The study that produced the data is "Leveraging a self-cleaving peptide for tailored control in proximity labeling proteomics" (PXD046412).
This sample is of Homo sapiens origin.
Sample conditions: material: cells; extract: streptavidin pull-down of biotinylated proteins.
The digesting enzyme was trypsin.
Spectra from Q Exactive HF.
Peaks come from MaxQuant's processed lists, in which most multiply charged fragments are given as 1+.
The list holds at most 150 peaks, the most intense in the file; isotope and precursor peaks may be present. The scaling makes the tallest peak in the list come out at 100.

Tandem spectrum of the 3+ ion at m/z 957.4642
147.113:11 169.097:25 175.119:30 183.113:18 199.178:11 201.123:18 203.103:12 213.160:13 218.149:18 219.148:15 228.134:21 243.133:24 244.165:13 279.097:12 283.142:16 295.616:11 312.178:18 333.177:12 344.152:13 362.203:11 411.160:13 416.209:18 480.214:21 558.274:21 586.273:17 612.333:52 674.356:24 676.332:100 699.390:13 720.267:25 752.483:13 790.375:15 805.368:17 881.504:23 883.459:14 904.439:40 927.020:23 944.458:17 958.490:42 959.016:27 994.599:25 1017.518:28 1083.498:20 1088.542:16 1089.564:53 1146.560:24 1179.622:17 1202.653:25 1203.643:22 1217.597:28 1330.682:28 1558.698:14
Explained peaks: 147.113 is y1, 218.149 is y2, 333.177 is y3, 480.214 is y4, 676.332 is y6, 790.375 is y7, 203.103 is b2, 201.123 is y2-NH3, 612.333 is y6-CH4SO
Interpretation: TTGINLVEADTVVFYDNDLNPVM[Oxidation]DAK
Confidence: 90%
Mass error: +0.6 ppm | Explained intensity: 22% | Bonds covered: 7 of 25 | Organism: Homo sapiens | Residues whose order the peaks leave open: G3-L19, P21-V22